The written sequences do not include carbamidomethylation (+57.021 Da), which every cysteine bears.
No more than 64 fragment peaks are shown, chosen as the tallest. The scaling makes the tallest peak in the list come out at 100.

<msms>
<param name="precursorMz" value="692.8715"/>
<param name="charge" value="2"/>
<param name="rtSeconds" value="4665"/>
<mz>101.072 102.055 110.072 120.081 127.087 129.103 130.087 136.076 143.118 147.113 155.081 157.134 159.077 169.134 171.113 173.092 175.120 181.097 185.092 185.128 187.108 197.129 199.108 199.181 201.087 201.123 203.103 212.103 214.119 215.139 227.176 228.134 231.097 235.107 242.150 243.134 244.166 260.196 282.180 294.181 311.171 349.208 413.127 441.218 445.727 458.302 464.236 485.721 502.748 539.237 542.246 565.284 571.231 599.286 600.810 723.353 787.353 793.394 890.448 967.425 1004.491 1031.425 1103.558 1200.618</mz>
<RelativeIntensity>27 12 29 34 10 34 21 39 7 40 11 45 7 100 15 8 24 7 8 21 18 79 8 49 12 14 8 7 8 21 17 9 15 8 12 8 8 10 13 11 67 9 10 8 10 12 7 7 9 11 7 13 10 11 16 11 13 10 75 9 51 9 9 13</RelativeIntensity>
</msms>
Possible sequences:
  ALPVNPVETDTTK 99%
PTMs: none
Share of listed intensity explained: 39%
Cleavages seen: 9 of 12
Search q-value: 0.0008
Protein: DNA polymerase alpha subunit B (div-1, Q21625)
Residues: 309-321
Measured neutral mass: 1383.728 Da
Peptide ends: one end was not made by the enzyme
Fragment ions:
102.055: imm E
129.103: y1-H2O
130.087: y1-NH3
147.113: y1
157.134: a2
185.128: b2
282.180: b3
311.171: int PVN
349.208: y3
445.727: y8++
464.236: y4
502.748: y9++
542.246: int PVETD
565.284: y5
600.810: y11++
793.394: y7
890.448: y8
1004.491: y9
1103.558: y10
1200.618: y11

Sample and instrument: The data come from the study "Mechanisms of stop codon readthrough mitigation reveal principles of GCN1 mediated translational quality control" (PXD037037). The study covers Caenorhabditis elegans and Homo sapiens. Digestion was done with trypsin. Fragmentation by HCD; spectra measured on Q Exactive HF.